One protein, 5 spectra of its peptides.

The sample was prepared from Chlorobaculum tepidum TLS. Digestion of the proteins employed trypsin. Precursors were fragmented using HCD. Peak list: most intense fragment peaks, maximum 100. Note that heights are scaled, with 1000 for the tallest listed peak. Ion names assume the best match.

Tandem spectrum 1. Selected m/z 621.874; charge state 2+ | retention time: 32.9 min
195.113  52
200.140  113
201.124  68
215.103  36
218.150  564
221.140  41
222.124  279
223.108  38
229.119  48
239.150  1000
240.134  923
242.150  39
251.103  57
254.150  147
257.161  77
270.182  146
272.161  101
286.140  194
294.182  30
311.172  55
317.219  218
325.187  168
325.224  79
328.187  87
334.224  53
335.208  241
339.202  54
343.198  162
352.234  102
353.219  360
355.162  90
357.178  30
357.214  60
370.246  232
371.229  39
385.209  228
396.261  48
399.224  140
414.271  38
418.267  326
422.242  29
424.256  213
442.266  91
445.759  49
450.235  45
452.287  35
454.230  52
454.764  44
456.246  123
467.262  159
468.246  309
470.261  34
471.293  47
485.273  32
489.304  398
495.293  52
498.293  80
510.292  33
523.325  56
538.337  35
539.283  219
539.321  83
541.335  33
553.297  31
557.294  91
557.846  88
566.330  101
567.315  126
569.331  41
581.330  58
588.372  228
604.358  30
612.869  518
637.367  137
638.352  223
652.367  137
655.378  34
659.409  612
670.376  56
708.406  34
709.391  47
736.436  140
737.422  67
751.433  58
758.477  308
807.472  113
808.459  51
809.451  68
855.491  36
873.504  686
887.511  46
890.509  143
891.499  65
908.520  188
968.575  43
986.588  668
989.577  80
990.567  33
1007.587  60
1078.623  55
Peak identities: 218.150 = y2, 317.219 = y3, 418.267 = y4, 489.304 = y5, 588.372 = y6, 659.409 = y7, 758.477 = y8, 873.504 = y9, 986.588 = y10, 557.846 = y11²⁺, 257.161 = b2, 370.246 = b3, 485.273 = b4, 655.378 = b6, 200.140 = y2-H2O, 201.124 = y2-NH3, 471.293 = y5-H2O, 371.229 = y8-NH3²⁺, 855.491 = y9-H2O, 968.575 = y10-H2O, 239.150 = b2-H2O, 240.134 = b2-NH3, 352.234 = b3-H2O, 353.219 = b3-NH3, 467.262 = b4-H2O, 468.246 = b4-NH3, 566.330 = b5-H2O, 567.315 = b5-NH3, 637.367 = b6-H2O, 638.352 = b6-NH3, 736.436 = b7-H2O, 737.422 = b7-NH3, 807.472 = b8-H2O, 808.459 = b8-NH3, 908.520 = b9-H2O, 454.764 = b9-H2O²⁺, 1007.587 = b10-H2O, 1078.623 = b11-H2O, 612.869 = p-H2O²⁺, 215.103 = internal-DV, 229.119 = internal-ID, 242.150 = internal-AVA, 254.150 = internal-VAT-H2O, 270.182 = internal-VAV, 272.161 = internal-VAT, 286.140 = internal-DVA, 328.187 = internal-IDV, 343.198 = internal-AVAT, 357.214 = internal-KID, 385.209 = internal-DVAV, 399.224 = internal-IDVA
Proposed sequence: QKIDVAVATVAK (prob. 99%)

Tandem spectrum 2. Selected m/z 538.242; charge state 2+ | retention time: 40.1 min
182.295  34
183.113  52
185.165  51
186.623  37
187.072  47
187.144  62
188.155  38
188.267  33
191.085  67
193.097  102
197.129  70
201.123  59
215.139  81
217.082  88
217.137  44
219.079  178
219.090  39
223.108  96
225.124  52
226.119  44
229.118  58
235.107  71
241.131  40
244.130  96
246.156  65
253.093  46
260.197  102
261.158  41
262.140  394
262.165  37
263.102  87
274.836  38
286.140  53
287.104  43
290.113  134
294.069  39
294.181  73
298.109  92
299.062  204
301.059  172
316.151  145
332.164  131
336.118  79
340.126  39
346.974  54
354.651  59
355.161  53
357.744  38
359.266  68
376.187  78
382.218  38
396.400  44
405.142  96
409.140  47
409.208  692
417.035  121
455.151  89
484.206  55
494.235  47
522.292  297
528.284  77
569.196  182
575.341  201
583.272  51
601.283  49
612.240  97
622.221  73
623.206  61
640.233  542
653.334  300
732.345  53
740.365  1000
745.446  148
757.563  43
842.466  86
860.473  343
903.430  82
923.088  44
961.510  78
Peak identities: 262.140 = y2, 409.208 = y3, 522.292 = y4, 653.334 = y5, 740.365 = y6, 903.430 = y7, 336.118 = b3, 244.130 = y2-H2O, 405.142 = b4-H2O, 332.164 = internal-SMI, 376.187 = internal-IFD
Proposed sequence: DGYSMIFDK (prob. 99%)

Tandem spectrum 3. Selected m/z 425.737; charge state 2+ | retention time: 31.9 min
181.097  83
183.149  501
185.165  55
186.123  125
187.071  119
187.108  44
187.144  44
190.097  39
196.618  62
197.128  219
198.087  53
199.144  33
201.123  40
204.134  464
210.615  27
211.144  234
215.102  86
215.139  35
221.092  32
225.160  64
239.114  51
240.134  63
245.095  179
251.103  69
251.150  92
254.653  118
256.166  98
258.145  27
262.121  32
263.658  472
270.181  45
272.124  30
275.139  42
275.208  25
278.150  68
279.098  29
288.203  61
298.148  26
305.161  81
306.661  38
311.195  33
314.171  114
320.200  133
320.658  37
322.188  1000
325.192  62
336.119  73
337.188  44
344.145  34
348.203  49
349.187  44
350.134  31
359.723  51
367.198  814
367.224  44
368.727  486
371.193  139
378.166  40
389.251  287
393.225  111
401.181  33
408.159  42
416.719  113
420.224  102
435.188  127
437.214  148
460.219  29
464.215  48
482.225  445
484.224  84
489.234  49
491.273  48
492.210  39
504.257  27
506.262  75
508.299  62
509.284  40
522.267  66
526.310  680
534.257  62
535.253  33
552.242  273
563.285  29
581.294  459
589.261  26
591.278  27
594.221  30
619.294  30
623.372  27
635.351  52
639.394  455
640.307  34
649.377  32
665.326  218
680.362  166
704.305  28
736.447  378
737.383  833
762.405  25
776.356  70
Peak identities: 204.134 = y2, 367.198 = y3, 482.225 = y4, 581.294 = y5, 680.362 = y6, 737.383 = y7, 270.181 = b3, 186.123 = y2-H2O, 187.108 = y2-NH3, 349.187 = y3-H2O, 464.215 = y4-H2O, 563.285 = y5-H2O, 256.166 = internal-GVV, 314.171 = internal-VVD, 336.119 = internal-DYG, 371.193 = internal-GVVD, 378.166 = internal-VDY, 435.188 = internal-VDYG
Proposed sequence: IGVVDYGK (prob. 99%)

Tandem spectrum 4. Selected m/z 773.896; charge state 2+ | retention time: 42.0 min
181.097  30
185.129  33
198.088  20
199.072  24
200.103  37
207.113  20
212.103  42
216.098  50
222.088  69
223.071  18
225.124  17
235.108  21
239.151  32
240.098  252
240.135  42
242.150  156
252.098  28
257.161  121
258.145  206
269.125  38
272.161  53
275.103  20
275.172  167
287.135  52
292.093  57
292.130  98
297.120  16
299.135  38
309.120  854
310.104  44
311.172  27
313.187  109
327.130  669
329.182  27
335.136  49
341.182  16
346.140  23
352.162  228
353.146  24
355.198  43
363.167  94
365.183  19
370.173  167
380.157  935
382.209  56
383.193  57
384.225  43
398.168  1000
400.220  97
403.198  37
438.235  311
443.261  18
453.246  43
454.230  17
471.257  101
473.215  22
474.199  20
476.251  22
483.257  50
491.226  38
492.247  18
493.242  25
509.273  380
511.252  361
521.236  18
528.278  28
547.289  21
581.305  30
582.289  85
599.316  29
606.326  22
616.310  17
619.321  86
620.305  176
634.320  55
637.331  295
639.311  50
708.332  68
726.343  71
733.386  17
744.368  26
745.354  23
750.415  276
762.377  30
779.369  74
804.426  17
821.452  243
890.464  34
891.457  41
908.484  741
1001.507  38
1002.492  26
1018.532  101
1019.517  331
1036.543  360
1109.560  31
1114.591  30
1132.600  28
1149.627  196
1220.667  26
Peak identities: 275.172 = y2, 438.235 = y3, 509.273 = y4, 637.331 = y5, 750.415 = y6, 821.452 = y7, 908.484 = y8, 1036.543 = y9, 1149.627 = y10, 1220.667 = y11, 240.098 = b2, 327.130 = b3, 398.168 = b4, 511.252 = b5, 639.311 = b6, 726.343 = b7, 1109.560 = b11, 257.161 = y2-H2O, 258.145 = y2-NH3, 492.247 = y4-NH3, 620.305 = y5-NH3, 733.386 = y6-NH3, 804.426 = y7-NH3, 891.457 = y8-NH3, 1018.532 = y9-H2O, 1019.517 = y9-NH3, 1132.600 = y10-NH3, 222.088 = b2-H2O, 223.071 = b2-NH3, 309.120 = b3-H2O, 310.104 = b3-NH3, 380.157 = b4-H2O, 493.242 = b5-H2O, 708.332 = b7-H2O, 779.369 = b8-H2O, 212.103 = a2, 299.135 = a3, 370.173 = a4, 483.257 = a5, 185.129 = internal-AL, 198.088 = internal-QS-H2O, 200.103 = internal-QA, 207.113 = internal-AY-CO, 216.098 = internal-QS, 235.108 = internal-AY, 242.150 = internal-LQ, 269.125 = internal-QSA-H2O, 272.161 = internal-SAL, 287.135 = internal-QSA, 292.130 = internal-YQ, 311.172 = internal-LQS-H2O, 313.187 = internal-ALQ, 329.182 = internal-LQS, 363.167 = internal-QAY, 384.225 = internal-AIQA, 400.220 = internal-QSAL, 476.251 = internal-IQAY, 491.226 = internal-QAYQ
Proposed sequence: (pyro)-QQSALQSAIQAYQK (prob. 99%)

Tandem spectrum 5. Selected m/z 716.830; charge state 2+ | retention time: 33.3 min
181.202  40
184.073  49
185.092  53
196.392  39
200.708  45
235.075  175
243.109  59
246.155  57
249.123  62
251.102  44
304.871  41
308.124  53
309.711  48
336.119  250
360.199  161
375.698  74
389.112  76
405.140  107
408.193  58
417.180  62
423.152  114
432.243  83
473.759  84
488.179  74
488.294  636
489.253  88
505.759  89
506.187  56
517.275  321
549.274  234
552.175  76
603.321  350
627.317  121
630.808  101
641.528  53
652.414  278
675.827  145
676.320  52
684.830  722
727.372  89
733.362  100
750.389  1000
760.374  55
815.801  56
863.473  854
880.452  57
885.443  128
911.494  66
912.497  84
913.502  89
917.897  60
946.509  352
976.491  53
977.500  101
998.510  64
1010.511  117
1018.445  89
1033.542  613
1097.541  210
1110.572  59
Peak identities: 246.155 = y2, 360.199 = y3, 488.294 = y4, 603.321 = y5, 750.389 = y6, 375.698 = y6²⁺, 863.473 = y7, 432.243 = y7²⁺, 1010.511 = y8, 505.759 = y8²⁺, 1097.541 = y9, 549.274 = y9²⁺, 630.808 = y10²⁺, 336.119 = b3, 423.152 = b4, 733.362 = y6-NH3, 946.509 = y8-CH4SO, 473.759 = y8-CH4SO²⁺, 1033.542 = y9-CH4SO, 517.275 = y9-CH4SO²⁺, 405.140 = b4-H2O, 506.187 = b5-CH4SO, 552.175 = b5-H2O, 308.124 = a3, 684.830 = p-CH4SO²⁺, 235.075 = internal-SM(ox), 251.102 = internal-YS, 408.193 = internal-M(ox)IF
Proposed sequence: DGYSM(ox)IFDKNAR (prob. 99%)

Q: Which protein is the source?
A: Outer membrane protein OmpH (ompH, Q8KFR8).

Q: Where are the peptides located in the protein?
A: IGVVDYGK (47-54), QQSALQSAIQAYQK (83-96), QKIDVAVATVAK (139-150), DGYSMIFDK (152-160), DGYSMIFDKNAR (152-163).

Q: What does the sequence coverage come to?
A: 46 of its 183 residues (25%).